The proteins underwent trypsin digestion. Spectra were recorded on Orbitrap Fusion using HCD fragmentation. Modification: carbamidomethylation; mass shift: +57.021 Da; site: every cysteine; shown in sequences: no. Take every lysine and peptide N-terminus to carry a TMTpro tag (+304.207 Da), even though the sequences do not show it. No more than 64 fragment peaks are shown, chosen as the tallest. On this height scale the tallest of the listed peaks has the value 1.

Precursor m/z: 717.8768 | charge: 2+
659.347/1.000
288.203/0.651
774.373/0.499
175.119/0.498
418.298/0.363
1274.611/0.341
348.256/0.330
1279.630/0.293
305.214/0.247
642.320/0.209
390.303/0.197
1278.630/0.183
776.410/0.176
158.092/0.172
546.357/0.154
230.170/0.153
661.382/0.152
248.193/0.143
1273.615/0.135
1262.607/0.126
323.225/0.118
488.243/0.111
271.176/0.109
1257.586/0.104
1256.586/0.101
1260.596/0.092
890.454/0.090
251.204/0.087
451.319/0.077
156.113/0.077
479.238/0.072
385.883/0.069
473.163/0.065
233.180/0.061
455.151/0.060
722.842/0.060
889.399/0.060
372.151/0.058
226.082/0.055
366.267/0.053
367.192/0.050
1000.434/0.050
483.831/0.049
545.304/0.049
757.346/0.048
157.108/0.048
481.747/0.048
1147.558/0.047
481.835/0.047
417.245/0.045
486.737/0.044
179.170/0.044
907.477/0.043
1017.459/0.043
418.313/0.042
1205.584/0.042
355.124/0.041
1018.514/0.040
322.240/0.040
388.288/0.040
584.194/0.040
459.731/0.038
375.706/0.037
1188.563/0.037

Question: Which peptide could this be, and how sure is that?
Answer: LQDDNQELR
ID confidence: 0.99

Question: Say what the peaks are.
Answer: {"175.119": "y1+", "288.203": "y2+", "417.245": "y3+", "545.304": "y4+", "659.347": "y5+", "774.373": "y6+", "889.399": "y7+", "1017.459": "y8+", "418.298": "b1+", "546.357": "b2+", "661.382": "b3+", "776.410": "b4+", "890.454": "b5+", "1018.514": "b6+", "1147.558": "b7+", "157.108": "y1-H2O+", "158.092": "y1-NH3+", "271.176": "y2-NH3+", "642.320": "y5-NH3+", "757.346": "y6-NH3+", "1000.434": "y8-NH3+", "390.303": "a1+", "372.151": "int NQE", "473.163": "int QDDN", "305.214": "cleaved tag"}

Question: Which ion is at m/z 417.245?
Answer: m/z 417.245 is labelled y3+, which refers to the last 3 residues (ELR), charge 1+.

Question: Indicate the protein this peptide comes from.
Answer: Coiled-coil domain containing 85C (Ccdc85c, A0A8I5YBH3), residues 81 to 89.